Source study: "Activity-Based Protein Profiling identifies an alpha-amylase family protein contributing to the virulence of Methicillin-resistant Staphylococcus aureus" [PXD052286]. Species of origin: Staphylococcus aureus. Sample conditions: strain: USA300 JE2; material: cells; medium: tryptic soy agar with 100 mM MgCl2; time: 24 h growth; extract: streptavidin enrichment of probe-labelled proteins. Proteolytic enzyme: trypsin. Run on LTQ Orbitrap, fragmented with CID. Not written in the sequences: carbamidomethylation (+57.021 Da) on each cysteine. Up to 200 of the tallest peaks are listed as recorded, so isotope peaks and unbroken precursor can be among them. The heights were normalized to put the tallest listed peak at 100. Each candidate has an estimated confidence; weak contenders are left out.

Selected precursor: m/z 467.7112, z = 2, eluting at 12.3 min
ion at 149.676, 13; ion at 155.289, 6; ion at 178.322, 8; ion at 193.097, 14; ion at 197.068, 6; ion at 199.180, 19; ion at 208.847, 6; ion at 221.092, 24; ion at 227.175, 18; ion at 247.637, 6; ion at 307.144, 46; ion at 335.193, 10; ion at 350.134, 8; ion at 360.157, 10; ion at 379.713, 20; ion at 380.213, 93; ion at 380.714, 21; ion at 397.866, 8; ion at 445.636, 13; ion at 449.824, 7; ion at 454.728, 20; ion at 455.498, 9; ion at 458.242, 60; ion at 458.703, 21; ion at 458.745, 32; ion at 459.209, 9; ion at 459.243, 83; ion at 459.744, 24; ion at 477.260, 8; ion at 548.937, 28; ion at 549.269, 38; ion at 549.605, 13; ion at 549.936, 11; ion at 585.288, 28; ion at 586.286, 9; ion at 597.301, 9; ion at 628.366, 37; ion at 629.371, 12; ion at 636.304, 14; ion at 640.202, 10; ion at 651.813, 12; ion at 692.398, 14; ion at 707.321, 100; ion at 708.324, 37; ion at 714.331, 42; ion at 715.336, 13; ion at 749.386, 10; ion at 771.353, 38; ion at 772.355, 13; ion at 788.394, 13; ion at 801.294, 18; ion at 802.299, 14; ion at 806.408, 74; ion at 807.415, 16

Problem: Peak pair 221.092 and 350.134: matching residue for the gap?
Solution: Subtraction gives 129.042, which matches the residue mass of glutamate (E) (129.043).

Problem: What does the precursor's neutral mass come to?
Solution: In daltons, 933.408, from (m/z − 1.00728) × 2.

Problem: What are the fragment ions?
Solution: 193.097 [a2], 221.092 [b2], 335.193 [y3], 350.134 [b3], 458.703 [precursor-H2O++], 459.209 [precursor-H2O++ iso1], 585.288 [y5], 586.286 [y5 iso1], 714.331 [y6], 715.336 [y6 iso1], 771.353 [y7], 772.355 [y7 iso1]

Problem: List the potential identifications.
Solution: YGESYTSK
Probability: 99%

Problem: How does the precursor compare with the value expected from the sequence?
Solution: By calculation the m/z is 467.7113, which means an error of -0.1 ppm.

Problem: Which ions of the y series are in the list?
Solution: y3, y5, y6 and y7.

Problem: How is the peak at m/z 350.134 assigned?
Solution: m/z 350.134 = b3; the first 3 residues (YGE), charge 1+.

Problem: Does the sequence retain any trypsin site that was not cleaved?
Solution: Missed sites: 0.